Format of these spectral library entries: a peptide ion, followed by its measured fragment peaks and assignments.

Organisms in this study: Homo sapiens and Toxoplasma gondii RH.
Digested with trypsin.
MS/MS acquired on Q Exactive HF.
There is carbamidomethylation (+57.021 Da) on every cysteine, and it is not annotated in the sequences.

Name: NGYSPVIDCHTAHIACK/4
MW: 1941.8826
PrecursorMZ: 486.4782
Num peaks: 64
110.072 11 immonium H
120.081 9
129.103 12 y1-H2O
136.076 24 immonium Y
147.113 9 y1
169.134 11 internal PV-CO
173.129 8
175.120 12
197.129 8 internal PV
216.097 8
272.172 8
273.087 8
274.188 9
288.204 9
290.114 12 y2-NH3
307.144 20 y2
378.181 33 y3
460.228 12 y8-H2O 2+
469.240 18 y8 2+
488.293 16
491.268 22 y4
504.259 12
511.296 14
512.777 12
516.744 8
531.290 30
536.265 11
540.258 10 y9-H2O 2+
540.750 12 y9-NH3 2+
549.256 41 y9 2+
575.302 9
580.263 12
582.401 10
598.266 18
606.764 63 y10 2+
628.319 43 y5
639.361 9
646.319 22
654.301 50 y11-H2O 2+
663.309 100 y11 2+
676.353 11
684.359 8
694.351 28
699.364 36 y6
705.338 12
712.840 40 y12 2+
722.273 11
727.340 9
750.385 19
757.344 14
762.358 22
775.360 60
785.390 8
800.414 52 y7
807.358 13
821.439 10
835.354 34
838.453 55
841.426 21
860.398 9
937.467 16 y8
942.468 52
1079.527 29
1212.532 29 y10
Chance of being right: 0.99